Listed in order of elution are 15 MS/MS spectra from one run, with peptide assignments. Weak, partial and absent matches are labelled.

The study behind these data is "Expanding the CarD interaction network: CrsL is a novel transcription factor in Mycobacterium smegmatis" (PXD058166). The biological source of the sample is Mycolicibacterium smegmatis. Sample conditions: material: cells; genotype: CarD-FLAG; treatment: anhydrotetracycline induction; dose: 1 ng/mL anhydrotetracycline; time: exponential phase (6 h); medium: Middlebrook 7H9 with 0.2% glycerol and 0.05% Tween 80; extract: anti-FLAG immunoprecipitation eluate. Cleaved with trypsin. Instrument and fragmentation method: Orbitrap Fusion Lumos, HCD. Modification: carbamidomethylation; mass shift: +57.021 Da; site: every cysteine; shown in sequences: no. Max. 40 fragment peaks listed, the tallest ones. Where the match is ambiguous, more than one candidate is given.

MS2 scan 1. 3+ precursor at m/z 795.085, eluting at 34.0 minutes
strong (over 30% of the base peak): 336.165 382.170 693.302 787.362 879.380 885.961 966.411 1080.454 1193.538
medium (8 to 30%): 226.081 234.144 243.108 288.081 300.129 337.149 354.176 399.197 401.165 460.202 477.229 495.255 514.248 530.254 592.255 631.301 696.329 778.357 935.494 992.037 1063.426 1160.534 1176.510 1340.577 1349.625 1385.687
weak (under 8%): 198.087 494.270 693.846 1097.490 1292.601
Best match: DGDILVGKVTPKGETELTPEER
Confidence: probable
Neutral mass: 2382.233 Da
Peak labels: 288.081: b3; 401.165: b4; 514.248: b5; 530.254: y4; 631.301: y5; 885.961: y16^2; 935.494: y17^2; 992.037: y18^2; 1160.534: y10; 1385.687: y12

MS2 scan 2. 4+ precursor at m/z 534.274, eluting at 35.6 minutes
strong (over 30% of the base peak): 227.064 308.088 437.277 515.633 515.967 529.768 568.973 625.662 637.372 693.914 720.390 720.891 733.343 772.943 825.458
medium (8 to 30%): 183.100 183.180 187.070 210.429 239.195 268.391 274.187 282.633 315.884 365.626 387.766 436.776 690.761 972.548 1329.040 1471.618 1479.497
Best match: QDGECGTLSKGELKELLEK
Confidence: probable
Neutral mass: 2133.067 Da
Peak labels: 227.064: b2-NH3; 436.776: y7^2; 515.633: y14^3; 515.967: y14^3 M+1; 529.768: precursor-H2O^4; 568.973: y15^3; 637.372: y11^2; 693.914: y12^2; 772.943: y14^2

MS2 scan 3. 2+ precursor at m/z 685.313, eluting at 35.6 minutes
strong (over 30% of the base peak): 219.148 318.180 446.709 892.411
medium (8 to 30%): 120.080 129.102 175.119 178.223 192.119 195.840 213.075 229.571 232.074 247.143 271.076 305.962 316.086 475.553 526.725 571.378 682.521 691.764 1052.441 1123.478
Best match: FVACPFGETGER
Confidence: probable
Neutral mass: 1368.611 Da
Peak labels: 120.080: imm F; 175.119: y1; 219.148: a2; 232.074: internal AC; 247.143: b2; 318.180: b3; 446.709: y8^2; 526.725: y9^2; 892.411: y8; 1052.441: y9; 1123.478: y10

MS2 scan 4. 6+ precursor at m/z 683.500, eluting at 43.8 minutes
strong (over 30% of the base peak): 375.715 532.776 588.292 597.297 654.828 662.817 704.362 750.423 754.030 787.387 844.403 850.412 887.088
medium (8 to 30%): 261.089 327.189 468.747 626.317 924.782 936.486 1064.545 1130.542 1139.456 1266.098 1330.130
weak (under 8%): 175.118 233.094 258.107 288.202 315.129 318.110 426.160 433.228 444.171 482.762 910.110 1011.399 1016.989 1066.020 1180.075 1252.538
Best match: LRVITHEDGTEGVLSDGDHVEVGDQLMEGAADPHEVLR
Confidence: probable
Neutral mass: 4094.956 Da
Peak labels: 175.118: y1; 233.094: internal ME-CO; 258.107: internal EGA; 261.089: internal ME; 288.202: y2; 315.129: internal GAAD; 318.110: internal MEG; 327.189: y5^2; 375.715: y6^2; 433.228: y7^2; 468.747: y8^2; 482.762: b8^2; 532.776: y10^2; 588.292: y11-H2O^2; 597.297: y11^2; 626.317: b11^2; 654.828: b12^2; 662.817: y12^2; 704.362: b13^2; 750.423: y6; 754.030: b21^3; 844.403: b24^3; 887.088: b25^3; 924.782: b26^3; 936.486: y8; 1064.545: y10; 1066.020: b20^2; 1130.542: b21^2; 1180.075: b22^2; 1266.098: b24^2; 1330.130: b25^2

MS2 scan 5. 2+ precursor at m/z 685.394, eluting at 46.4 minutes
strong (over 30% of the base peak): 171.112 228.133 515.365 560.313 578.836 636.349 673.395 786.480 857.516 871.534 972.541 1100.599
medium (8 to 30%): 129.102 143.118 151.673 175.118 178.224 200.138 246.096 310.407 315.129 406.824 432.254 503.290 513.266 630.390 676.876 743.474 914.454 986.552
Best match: AVVQDALLGAGLSR
Confidence: secure
Neutral mass: 1368.773 Da
Peak labels: 143.118: a2; 171.112: b2; 175.118: y1; 200.138: internal VQ-CO; 228.133: internal VQ; 315.129: internal QDA; 432.254: y4; 503.290: y5; 513.266: b5; 560.313: y6; 673.395: y7; 676.876: precursor-NH3^2; 786.480: y8; 857.516: y9; 972.541: y10; 1100.599: y11

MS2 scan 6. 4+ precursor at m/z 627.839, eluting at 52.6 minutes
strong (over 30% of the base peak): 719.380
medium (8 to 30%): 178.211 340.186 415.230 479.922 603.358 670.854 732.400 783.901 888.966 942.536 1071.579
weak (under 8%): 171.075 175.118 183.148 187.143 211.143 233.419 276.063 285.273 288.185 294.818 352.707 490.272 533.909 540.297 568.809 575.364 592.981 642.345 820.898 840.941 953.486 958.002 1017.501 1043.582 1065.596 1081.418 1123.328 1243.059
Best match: SRFVIEPLEPGFGYTLGNSLRR
Confidence: secure
Neutral mass: 2507.327 Da
Peak labels: 175.118: y1; 183.148: internal PL-CO; 211.143: internal PL; 340.186: internal IEP; 415.230: b7^2; 479.922: y13^3; 490.272: b4; 540.297: y9^2; 568.809: y10^2; 575.364: a5; 592.981: y16^3; 603.358: b5; 642.345: y11^2; 670.854: y12^2; 719.380: y13^2; 732.400: b6; 783.901: y14^2; 888.966: y16^2; 942.536: b8; 953.486: y17^2; 1043.582: a9; 1071.579: b9

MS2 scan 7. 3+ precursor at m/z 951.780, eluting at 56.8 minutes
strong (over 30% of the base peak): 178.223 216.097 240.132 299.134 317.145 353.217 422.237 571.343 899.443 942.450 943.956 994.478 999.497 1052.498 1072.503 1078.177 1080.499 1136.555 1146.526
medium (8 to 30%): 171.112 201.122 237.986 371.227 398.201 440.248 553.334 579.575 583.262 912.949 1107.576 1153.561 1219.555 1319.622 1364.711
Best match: SQTVFM(+15.99)GDFPMMTEKGTFIINGTER
Confidence: uncertain
Not ruled out: SQTVFMGDFPM(+15.99)MTEKGTFIINGTER (outside chance); SQTVFMGDFPMM(+15.99)TEKGTFIINGTER (outside chance)
Same sequence; the site is what is uncertain.
Neutral mass: 2852.318 Da
Peak labels, assuming the first: 216.097: b2; 299.134: b3-H2O; 317.145: b3; 398.201: b4-H2O; 912.949: y16^2; 1072.503: y19^2; 1107.576: y10; 1219.555: y21^2; 1319.622: y23^2; 1364.711: y12

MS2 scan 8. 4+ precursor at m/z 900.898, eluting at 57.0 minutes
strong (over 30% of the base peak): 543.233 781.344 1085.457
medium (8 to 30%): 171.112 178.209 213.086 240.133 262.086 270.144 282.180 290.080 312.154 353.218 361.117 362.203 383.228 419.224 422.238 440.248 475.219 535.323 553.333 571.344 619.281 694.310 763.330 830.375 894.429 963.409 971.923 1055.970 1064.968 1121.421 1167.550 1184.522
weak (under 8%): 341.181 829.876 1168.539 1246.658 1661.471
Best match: CEACSGDGTIKIEM(+15.99)NFLPDVYVPCEVCHGAR
Confidence: uncertain
Neutral mass: 3599.563 Da
Peak labels: 262.086: a2; 290.080: b2; 312.154: internal PDV; 361.117: b3; 362.203: internal VYV; 475.219: internal PDVY; 543.233: y9^2; 781.344: y13^2; 829.876: y14^2; 963.409: b17-NH3^2; 971.923: b17^2; 1085.457: y9; 1184.522: y10

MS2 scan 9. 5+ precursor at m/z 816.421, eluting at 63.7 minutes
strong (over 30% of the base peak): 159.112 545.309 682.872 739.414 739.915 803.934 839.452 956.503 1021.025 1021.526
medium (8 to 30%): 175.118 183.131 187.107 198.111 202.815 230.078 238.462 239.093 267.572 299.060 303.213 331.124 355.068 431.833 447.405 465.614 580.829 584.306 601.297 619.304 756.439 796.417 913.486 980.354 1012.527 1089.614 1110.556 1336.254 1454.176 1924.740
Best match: SVYSSLISASEKGVTVTDNVESFAELGFAPHVVGAPEKR
Confidence: probable
Neutral mass: 4077.069 Da
Peak labels: 159.112: a2; 175.118: y1; 187.107: b2; 230.078: internal DN; 303.213: y2; 331.124: internal TDN; 545.309: y10^2; 580.829: y11^2; 619.304: b6-H2O; 682.872: y13^2; 739.414: y14^2; 739.915: y14^2 M+1; 756.439: y7; 796.417: b16-NH3^2; 803.934: y15^2; 839.452: y16^2; 956.503: y18^2; 1021.025: y19^2; 1021.526: y19^2 M+1; 1089.614: y10

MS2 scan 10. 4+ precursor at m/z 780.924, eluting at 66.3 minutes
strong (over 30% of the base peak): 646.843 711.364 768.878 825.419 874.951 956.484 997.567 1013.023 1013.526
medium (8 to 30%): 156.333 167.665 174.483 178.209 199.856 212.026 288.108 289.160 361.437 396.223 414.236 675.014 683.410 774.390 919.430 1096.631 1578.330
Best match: LATQIGSGLVGVLYVLDEPSIGLHQRDNR
Confidence: probable
Neutral mass: 3119.667 Da
Peak labels: 289.160: y2; 396.223: b4-H2O; 414.236: b4; 646.843: y11^2; 711.364: y12^2; 768.878: y13^2; 874.951: y15^2; 956.484: y16^2; 997.567: b11; 1013.023: y17^2; 1013.526: y17^2 M+1; 1096.631: b12

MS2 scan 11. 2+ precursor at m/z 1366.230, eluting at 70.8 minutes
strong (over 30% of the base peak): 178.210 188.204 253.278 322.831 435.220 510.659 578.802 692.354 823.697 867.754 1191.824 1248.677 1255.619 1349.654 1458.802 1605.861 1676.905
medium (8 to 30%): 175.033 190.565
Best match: ENNLKEIDVAFPLGVLTSVTGVSGSGK
Confidence: uncertain
Neutral mass: 2730.445 Da
Peak labels: 435.220: y5; 692.354: y8; 1248.677: y14; 1255.619: b11-H2O; 1458.802: y16; 1605.861: y17; 1676.905: y18

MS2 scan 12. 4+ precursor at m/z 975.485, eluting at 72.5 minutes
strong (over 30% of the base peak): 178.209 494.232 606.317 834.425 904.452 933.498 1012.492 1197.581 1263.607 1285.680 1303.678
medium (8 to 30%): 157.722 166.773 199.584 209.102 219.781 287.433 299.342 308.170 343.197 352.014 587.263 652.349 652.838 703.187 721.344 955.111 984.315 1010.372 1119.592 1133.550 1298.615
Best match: AHVADPQAQSATVDRFLSELEQMAPSSVVIDTAATSR
Confidence: probable
Neutral mass: 3897.911 Da
Peak labels: 209.102: b2; 308.170: b3; 494.232: b5; 606.317: y6; 652.349: y13^2; 721.344: y7; 834.425: y8; 904.452: b17^2; 933.498: y9; 1012.492: b19^2; 1119.592: y11; 1133.550: b21^2; 1197.581: b22^2; 1285.680: y13-H2O; 1298.615: b24^2; 1303.678: y13

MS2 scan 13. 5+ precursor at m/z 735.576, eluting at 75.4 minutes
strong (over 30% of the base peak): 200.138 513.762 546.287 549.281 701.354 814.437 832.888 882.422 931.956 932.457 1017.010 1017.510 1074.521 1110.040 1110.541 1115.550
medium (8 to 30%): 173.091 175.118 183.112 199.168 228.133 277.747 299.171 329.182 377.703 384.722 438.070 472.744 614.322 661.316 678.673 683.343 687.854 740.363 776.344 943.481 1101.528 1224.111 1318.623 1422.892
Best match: QRLTDSIETALNLADGIVVLEFVDREDDHPHR
Confidence: probable
Neutral mass: 3672.844 Da
Peak labels: 173.091: internal TA; 175.118: y1; 200.138: internal LN-CO; 228.133: internal LN; 299.171: internal ALN; 513.762: b9-H2O^2; 546.287: y4; 549.281: b10-H2O^2; 614.322: b5; 661.316: y5; 683.343: b6-H2O; 701.354: b6; 740.363: y19^3; 776.344: y6; 814.437: b7; 832.888: y13^2; 882.422: y14^2; 931.956: y15^2; 932.457: y15^2 M+1; 943.481: b8; 1017.010: y17^2; 1017.510: y17^2 M+1; 1074.521: y18^2; 1101.528: y19-NH3^2; 1110.040: y19^2; 1110.541: y19^2 M+1

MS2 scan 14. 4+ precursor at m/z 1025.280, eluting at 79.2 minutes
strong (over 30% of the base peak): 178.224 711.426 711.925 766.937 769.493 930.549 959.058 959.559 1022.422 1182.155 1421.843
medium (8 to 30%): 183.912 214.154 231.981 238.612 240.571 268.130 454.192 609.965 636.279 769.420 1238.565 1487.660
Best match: not identified
Neutral mass: 4097.091 Da

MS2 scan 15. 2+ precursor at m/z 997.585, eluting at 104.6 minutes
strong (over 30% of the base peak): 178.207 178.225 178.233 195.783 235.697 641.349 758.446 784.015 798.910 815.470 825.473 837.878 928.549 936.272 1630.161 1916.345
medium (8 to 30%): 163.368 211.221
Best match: DVELLALAQLIGAAGTLVAR
Confidence: probable
Neutral mass: 1993.155 Da
Peak labels: 641.349: b6; 758.446: y8; 815.470: y9; 825.473: b8; 928.549: y10